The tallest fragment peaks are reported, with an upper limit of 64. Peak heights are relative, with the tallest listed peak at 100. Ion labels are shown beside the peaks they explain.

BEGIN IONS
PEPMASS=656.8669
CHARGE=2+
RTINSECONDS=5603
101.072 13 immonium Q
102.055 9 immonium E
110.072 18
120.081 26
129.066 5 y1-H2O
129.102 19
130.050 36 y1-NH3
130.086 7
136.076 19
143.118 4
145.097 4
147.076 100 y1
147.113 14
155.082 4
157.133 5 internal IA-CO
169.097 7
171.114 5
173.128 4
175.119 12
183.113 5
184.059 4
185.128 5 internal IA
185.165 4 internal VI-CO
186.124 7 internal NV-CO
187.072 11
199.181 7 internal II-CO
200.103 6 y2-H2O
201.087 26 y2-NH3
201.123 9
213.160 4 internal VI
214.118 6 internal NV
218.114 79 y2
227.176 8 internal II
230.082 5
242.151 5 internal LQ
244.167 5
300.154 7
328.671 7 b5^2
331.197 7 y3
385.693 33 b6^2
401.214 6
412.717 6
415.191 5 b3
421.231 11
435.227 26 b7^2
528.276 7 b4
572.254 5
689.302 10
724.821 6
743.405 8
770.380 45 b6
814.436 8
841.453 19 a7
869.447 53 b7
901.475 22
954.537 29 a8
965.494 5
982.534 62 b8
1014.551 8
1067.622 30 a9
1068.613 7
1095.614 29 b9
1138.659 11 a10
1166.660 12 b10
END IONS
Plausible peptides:
#1 REELQNVIIAQ | 99%
Formula: C56H97N17O19
Calculated mass: 1311.7147 Da
Mass error: +3.5 ppm
Intensity explained: 71%
Backbone bonds with an ion: 8 of 10
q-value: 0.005
Protein match: Large ribosomal subunit protein eL36 (rpl-36, P49181)
Species: Caenorhabditis elegans
Observed mass: 1311.719 Da
Order not shown by the fragments: R1-E3

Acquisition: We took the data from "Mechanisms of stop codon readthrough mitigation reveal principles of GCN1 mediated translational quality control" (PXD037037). The study covers Caenorhabditis elegans and Homo sapiens. Proteolysis: trypsin. Tandem mass spectra were obtained on Q Exactive HF by means of HCD fragmentation.